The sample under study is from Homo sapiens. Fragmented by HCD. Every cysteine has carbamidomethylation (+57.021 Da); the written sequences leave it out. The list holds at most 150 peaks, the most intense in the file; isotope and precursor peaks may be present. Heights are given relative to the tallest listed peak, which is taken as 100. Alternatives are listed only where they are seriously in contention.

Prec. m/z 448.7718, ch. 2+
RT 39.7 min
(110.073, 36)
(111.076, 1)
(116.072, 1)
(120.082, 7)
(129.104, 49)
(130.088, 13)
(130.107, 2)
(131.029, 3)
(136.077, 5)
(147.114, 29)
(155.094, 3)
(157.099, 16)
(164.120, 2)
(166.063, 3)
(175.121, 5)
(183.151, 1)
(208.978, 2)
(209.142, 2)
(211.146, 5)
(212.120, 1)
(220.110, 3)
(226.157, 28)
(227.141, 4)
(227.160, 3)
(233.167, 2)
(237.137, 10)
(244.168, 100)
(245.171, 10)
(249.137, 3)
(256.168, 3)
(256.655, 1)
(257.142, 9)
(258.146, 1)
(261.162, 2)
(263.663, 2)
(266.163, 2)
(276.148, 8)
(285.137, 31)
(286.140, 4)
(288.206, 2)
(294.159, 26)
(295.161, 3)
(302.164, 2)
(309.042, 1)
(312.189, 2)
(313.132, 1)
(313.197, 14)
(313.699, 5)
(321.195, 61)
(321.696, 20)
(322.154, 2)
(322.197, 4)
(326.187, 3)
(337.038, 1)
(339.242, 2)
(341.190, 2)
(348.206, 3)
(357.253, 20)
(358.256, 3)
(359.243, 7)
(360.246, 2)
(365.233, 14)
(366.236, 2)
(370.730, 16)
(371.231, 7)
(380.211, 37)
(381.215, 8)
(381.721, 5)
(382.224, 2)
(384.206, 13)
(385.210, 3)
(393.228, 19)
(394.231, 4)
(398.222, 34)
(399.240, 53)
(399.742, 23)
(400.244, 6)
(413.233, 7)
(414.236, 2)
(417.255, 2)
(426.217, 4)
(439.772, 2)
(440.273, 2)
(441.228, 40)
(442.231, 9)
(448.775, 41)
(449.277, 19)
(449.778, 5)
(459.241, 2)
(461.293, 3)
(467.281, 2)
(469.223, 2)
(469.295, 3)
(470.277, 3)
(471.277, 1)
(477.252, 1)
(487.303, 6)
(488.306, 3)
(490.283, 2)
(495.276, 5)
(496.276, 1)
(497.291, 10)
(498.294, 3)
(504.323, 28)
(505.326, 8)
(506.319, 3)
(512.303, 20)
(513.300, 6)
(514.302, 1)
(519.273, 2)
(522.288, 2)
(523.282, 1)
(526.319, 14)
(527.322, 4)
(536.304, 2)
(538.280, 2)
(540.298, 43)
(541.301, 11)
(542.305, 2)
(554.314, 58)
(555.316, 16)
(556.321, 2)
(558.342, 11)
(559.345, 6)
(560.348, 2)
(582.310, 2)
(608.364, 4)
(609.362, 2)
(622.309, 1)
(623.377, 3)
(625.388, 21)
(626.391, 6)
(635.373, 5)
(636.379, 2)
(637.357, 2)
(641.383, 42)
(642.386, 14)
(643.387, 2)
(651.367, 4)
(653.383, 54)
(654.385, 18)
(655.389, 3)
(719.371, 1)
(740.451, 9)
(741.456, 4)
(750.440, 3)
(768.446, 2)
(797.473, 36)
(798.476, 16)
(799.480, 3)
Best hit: VGVHFLPK
Confidence: near certain, 99%
Competing matches: n/a
PTMs: none; Formula: C44H69N11O9; Calculated mass: 895.5280 Da; Error: +1.2 ppm; Matched intensity: 78%; Protein match: Adenosylhomocysteinase (AHCY, P23526); Protein positions: 381-388; Organism: Homo sapiens; Neutral mass: 895.529 Da; Residues the ladder does not order: none
Annotation:
147.114 y1
244.168 y2
357.253 y3
504.323 y4
641.383 y5
321.195 y5++
740.451 y6
370.730 y6++
797.473 y7
399.240 y7++
157.099 b2
256.168 b3
393.228 b4
540.298 b5
653.383 b6
750.440 b7
130.088 y1-NH3
226.157 y2-H2O
227.141 y2-NH3
339.242 y3-H2O
522.288 b5-H2O
635.373 b6-H2O
129.104 a2
365.233 a4
512.303 a5
625.388 a6
439.772 precursor-H2O++
448.775 precursor++
183.151 internal-LP-CO
209.142 internal-VH-CO
211.146 internal-LP
233.167 internal-FL-CO
237.137 internal-VH
257.142 internal-HF-CO
261.162 internal-FL
285.137 internal-HF
294.159 internal-GVH
384.206 internal-VHF
398.222 internal-HFL
441.228 internal-GVHF
495.276 internal-HFLP
497.291 internal-VHFL
110.073 imm. H
120.082 imm. F
111.076 imm. H iso1
130.107 a2 iso1
227.160 y2-H2O iso1
245.171 y2 iso1
258.146 internal-HF-CO iso1
286.140 internal-HF iso1
295.161 internal-GVH iso1
321.696 y5++ iso1
322.197 y5++ iso2
358.256 y3 iso1
366.236 a4 iso1
371.231 y6++ iso1
385.210 internal-VHF iso1
394.231 b4 iso1
399.742 y7++ iso1
400.244 y7++ iso2
440.273 precursor-H2O++ iso1
442.231 internal-GVHF iso1
449.277 precursor++ iso1
449.778 precursor++ iso2
496.276 internal-HFLP iso1
498.294 internal-VHFL iso1
505.326 y4 iso1
541.301 b5 iso1
542.305 b5 iso2
626.391 a6 iso1
636.379 b6-H2O iso1
642.386 y5 iso1
643.387 y5 iso2
654.385 b6 iso1
655.389 b6 iso2
741.456 y6 iso1
798.476 y7 iso1
799.480 y7 iso2